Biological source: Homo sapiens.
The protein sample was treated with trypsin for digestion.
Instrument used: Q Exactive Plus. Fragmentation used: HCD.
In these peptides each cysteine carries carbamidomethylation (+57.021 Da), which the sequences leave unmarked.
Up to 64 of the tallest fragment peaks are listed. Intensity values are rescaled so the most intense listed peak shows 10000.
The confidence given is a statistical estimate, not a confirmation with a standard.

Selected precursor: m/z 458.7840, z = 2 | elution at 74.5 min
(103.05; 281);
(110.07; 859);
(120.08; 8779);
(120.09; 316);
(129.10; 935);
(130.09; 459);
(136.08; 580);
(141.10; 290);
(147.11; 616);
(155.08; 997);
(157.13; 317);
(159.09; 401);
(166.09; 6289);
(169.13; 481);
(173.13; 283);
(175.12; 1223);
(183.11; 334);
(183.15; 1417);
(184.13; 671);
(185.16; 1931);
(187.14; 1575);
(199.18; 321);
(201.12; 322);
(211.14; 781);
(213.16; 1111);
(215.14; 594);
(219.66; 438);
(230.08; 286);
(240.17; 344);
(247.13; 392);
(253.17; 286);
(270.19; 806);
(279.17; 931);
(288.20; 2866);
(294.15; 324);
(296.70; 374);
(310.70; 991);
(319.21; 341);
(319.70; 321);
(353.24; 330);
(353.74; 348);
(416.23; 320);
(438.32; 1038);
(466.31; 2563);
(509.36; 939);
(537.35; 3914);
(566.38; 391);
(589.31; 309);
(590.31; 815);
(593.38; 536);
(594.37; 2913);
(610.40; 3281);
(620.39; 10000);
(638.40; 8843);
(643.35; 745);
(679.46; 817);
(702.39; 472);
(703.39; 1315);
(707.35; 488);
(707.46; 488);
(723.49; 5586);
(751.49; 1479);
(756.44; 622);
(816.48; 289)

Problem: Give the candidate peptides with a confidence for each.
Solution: RLPVATIF (95%)

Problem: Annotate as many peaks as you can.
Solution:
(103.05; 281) [none];
(110.07; 859) [none];
(120.08; 8779) [Imm-F];
(120.09; 316) [none];
(129.10; 935) [none];
(130.09; 459) [none];
(136.08; 580) [none];
(141.10; 290) [none];
(147.11; 616) [none];
(155.08; 997) [none];
(157.13; 317) [none];
(159.09; 401) [none];
(166.09; 6289) [y1];
(169.13; 481) [none];
(173.13; 283) [none];
(175.12; 1223) [none];
(183.11; 334) [none];
(183.15; 1417) [int(LP-CO)];
(184.13; 671) [none];
(185.16; 1931) [none];
(187.14; 1575) [int(TI-CO)];
(199.18; 321) [none];
(201.12; 322) [none];
(211.14; 781) [int(LP)];
(213.16; 1111) [none];
(215.14; 594) [int(TI)];
(219.66; 438) [none];
(230.08; 286) [none];
(240.17; 344) [none];
(247.13; 392) [none];
(253.17; 286) [b2-NH3];
(270.19; 806) [b2];
(279.17; 931) [y2];
(288.20; 2866) [none];
(294.15; 324) [none];
(296.70; 374) [none];
(310.70; 991) [b6-H2O²⁺];
(319.21; 341) [none];
(319.70; 321) [b6²⁺];
(353.24; 330) [none];
(353.74; 348) [none];
(416.23; 320) [none];
(438.32; 1038) [a4];
(466.31; 2563) [b4];
(509.36; 939) [a5];
(537.35; 3914) [b5];
(566.38; 391) [none];
(589.31; 309) [none];
(590.31; 815) [none];
(593.38; 536) [none];
(594.37; 2913) [none];
(610.40; 3281) [a6];
(620.39; 10000) [b6-H2O];
(638.40; 8843) [b6];
(643.35; 745) [none];
(679.46; 817) [none];
(702.39; 472) [none];
(703.39; 1315) [none];
(707.35; 488) [none];
(707.46; 488) [none];
(723.49; 5586) [a7];
(751.49; 1479) [b7];
(756.44; 622) [none];
(816.48; 289) [none]

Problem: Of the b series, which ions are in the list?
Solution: b2, b4, b5, b6 and b7.

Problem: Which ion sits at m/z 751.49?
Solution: What appears at m/z 751.49 is b7, namely the first 7 residues (RLPVATI), charge 1+.

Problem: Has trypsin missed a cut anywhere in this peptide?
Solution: n = 1; after R1.

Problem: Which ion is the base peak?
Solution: Ion b6-H2O is the peak at m/z 620.39: the first 6 residues (RLPVAT), charge 1+ after loss of water.